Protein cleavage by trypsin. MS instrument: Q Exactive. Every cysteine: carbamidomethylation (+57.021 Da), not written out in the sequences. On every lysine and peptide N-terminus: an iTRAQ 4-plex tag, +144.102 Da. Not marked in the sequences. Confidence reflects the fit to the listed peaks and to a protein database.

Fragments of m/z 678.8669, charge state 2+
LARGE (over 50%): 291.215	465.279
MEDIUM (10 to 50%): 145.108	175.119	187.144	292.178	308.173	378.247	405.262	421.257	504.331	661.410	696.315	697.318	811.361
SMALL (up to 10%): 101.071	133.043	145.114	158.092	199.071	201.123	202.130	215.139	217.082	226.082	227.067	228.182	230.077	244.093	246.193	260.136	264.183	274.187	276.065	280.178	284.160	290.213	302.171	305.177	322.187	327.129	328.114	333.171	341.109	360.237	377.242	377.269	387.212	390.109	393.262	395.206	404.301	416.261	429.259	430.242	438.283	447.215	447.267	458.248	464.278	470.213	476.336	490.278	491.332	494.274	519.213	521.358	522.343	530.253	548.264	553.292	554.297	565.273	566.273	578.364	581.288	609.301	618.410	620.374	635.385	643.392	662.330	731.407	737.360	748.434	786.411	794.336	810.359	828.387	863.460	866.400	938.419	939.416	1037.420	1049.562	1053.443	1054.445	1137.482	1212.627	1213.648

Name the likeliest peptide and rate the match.
YSVDQESLK 99%

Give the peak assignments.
{"101.071": "imm(Q)", "145.108": "tag ion", "274.187": "y1-NH3", "280.178": "a1", "291.215": "y1", "308.173": "b1", "395.206": "b2", "404.301": "y2", "491.332": "y3", "494.274": "b3", "609.301": "b4", "620.374": "y4", "731.407": "y5-NH3", "737.360": "b5", "748.434": "y5", "863.460": "y6", "866.400": "b6", "1049.562": "y8"}

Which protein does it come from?
Neurolysin, mitochondrial (Nln, Q91YP2), residues 373 to 381.